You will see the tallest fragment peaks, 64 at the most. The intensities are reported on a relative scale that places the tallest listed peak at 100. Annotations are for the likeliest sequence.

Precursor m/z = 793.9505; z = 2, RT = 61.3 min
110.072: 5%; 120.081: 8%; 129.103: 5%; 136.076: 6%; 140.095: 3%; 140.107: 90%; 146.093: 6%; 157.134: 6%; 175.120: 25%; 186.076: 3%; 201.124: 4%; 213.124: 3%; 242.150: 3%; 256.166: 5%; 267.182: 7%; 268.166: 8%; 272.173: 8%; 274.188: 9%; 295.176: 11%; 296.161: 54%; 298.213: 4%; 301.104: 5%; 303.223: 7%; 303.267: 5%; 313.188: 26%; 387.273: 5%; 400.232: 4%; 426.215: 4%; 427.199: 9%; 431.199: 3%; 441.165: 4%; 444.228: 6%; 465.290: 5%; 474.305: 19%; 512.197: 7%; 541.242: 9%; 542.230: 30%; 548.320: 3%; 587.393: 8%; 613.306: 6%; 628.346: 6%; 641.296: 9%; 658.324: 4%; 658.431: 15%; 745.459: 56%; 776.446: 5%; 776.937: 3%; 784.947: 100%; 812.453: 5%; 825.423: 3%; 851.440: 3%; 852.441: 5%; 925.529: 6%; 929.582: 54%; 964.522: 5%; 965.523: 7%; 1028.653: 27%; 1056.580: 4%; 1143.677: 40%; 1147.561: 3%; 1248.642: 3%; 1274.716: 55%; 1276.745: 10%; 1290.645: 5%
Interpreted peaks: y1 at 175.120; y2 at 274.188; y3 at 387.273; y4 at 474.305; y5 at 587.393; y6 at 658.431; y7 at 745.459; y8 at 929.582; y8 2+ at 465.290; y9 at 1028.653; y10 at 1143.677; y11 at 1274.716; b2 at 313.188; b3 at 444.228; b5 at 658.324; b2-H2O at 295.176; b2-NH3 at 296.161; b3-H2O at 426.215; b3-NH3 at 427.199; b4-H2O at 541.242; b4-NH3 at 542.230; b5-NH3 at 641.296; b6-NH3 at 825.423; parent-H2O 2+ at 784.947; LS internal at 201.124; K(prop)MD internal at 431.199
Candidate: QK(prop)MDVK(prop)SALSIVR 0.90
Modified residues: propionylation on K2 and propionylation on K6 | Elemental formula: C69H123N19O21S | Explained intensity: 68% | Backbone bonds with an ion: 11 of 12 | From protein: Dual specificity protein phosphatase 3 (DUSP3, P51452) | Residues whose order the peaks leave open: Q1-K2

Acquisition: The sample under study is from Homo sapiens. Digestion enzyme: trypsin. Data were collected with HCD fragmentation on Q Exactive HF.